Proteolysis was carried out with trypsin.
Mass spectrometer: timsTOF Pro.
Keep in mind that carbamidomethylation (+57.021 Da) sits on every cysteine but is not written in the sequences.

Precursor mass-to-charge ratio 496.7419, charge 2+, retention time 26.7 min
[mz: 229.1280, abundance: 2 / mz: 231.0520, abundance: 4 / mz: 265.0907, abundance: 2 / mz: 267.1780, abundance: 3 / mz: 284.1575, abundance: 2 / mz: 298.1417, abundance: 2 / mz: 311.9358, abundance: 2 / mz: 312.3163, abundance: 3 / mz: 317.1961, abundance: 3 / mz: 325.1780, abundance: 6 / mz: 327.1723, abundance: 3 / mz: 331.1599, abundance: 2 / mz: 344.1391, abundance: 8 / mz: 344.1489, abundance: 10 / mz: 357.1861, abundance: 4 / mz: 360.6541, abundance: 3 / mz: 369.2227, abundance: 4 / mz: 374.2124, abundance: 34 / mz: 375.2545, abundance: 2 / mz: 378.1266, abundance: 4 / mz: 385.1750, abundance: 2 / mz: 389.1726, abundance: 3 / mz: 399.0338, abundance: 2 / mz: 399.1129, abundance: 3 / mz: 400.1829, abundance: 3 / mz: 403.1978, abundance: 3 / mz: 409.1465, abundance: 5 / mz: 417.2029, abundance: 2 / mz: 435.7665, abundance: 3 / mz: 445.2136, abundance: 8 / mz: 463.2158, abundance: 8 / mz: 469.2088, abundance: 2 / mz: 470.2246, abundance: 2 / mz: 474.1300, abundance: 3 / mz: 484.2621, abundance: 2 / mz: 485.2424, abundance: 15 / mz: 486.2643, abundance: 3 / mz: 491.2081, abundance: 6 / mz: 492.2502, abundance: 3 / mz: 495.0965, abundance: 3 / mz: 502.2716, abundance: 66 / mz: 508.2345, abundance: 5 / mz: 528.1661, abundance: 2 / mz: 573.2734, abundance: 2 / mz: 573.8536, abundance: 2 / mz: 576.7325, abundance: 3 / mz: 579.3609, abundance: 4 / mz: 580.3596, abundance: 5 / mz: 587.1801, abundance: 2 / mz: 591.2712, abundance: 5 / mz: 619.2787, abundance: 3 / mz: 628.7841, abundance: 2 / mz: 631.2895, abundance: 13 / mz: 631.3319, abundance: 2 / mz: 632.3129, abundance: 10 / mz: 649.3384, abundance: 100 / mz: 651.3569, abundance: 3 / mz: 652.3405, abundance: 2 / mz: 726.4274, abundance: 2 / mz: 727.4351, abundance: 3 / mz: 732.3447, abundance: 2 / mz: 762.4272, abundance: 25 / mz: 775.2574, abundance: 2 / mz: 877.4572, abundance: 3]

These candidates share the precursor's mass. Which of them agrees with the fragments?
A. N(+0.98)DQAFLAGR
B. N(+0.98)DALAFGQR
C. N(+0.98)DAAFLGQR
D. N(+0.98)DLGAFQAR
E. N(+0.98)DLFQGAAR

Pick E, N(+0.98)DLFQGAAR. The number of matched b and y ions is 2 for A, 2 for B, 2 for C, 7 for D and 10 for E.

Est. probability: 99%
What each peak is: y2-NH3 = 229.1280; y3 = 317.1961; y6^2 = 325.1780; b3 = 344.1489; y4-NH3 = 357.1861; y4 = 374.2124; y5-NH3 = 485.2424; b4 = 491.2081; y5 = 502.2716; b5 = 619.2787; y6-NH3 = 632.3129; y6 = 649.3384; y7 = 762.4272; y8 = 877.4572